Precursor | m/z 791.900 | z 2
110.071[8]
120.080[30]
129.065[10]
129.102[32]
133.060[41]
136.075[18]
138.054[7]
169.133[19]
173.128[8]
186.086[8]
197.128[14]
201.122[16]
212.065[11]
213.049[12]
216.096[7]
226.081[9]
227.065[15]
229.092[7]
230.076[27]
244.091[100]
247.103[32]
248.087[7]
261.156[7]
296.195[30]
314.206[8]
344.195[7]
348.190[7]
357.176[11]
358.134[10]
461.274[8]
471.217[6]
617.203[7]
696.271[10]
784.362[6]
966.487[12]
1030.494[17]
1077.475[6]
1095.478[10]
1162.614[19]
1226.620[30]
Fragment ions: y1 = 133.060; y2 = 261.156; y6 = 784.362; y8 = 1030.494; y10 = 1226.620; b2 = 244.091; b3 = 357.176; y10-CH4SO = 1162.614; b2-H2O = 226.081; b2-NH3 = 227.065; a2 = 216.096; PV-CO internal = 169.133; VT-CO internal = 173.128; PV internal = 197.128; VT internal = 201.122; PVF internal = 344.195; FVT internal = 348.190; immonium F = 120.080
Suggested sequence: DQIPVFVTM(+15.99)FQKN 0.99
Chemical formula: C72H111N17O21S
Theoretical neutral mass: 1581.7861 Da
Share of listed intensity explained: 56%
Source protein: Transmembrane glycoprotein NMB (GPNMB, Q14956)
Protein positions: 234-246
Species: Homo sapiens
Measured neutral mass: 1581.785 Da
Order not fixed by the main ion series: D1-Q2, P4-V5, F6-V7, T8-Q11

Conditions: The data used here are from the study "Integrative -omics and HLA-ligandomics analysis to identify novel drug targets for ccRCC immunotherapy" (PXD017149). The sample under study is from Homo sapiens. Experimental condition: material: tumor tissue; clinical group: clear cell renal cell carcinoma; extract: HLA class II peptides (Tü39 and L243 immunoprecipitation). Which protease was used? None; the peptides were measured undigested. MS2 spectra: HCD, acquired on LTQ Orbitrap.